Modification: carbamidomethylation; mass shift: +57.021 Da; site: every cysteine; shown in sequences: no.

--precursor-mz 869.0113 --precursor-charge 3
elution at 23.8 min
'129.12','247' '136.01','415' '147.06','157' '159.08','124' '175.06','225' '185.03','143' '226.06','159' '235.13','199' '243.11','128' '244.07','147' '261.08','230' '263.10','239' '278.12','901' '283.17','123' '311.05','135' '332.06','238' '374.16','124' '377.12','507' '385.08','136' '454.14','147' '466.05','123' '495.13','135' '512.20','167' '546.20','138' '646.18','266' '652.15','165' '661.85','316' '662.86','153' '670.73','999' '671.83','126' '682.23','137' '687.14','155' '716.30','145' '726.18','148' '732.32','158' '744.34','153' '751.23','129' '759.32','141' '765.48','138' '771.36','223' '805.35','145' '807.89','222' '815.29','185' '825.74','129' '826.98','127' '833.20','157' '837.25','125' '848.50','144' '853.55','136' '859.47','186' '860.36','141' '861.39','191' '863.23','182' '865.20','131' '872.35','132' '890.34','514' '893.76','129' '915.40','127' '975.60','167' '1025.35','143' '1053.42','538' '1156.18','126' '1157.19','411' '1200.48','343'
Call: HDGCSVPISNTLCYCDEFCDR
Est. probability: 90%
Mods: only the fixed ones
Molecular formula: C105H157N31O39S4
Error: -0.7 ppm
Share of listed intensity explained: 15%
Cleavages seen: 5 of 20
Protein: RE01730p (Swim, Q7JWQ7)
Position in protein: 47-67
Species: Drosophila melanogaster
Labelled peaks: imm(Y) 136.01, y1 175.06, b2-H2O 235.13, b7²⁺ 377.12, y5 726.18, prec-H2O³⁺ 863.23, y15²⁺ 975.60, y16²⁺ 1025.35

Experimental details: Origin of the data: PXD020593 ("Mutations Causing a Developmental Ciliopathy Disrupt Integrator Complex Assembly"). The study's record names Drosophila melanogaster and Homo sapiens. Experimental condition: strain: S2. The sample was digested using trypsin. Spectrometer: Orbitrap Fusion. Fragment masses are of low resolution, good to about 0.5 m/z.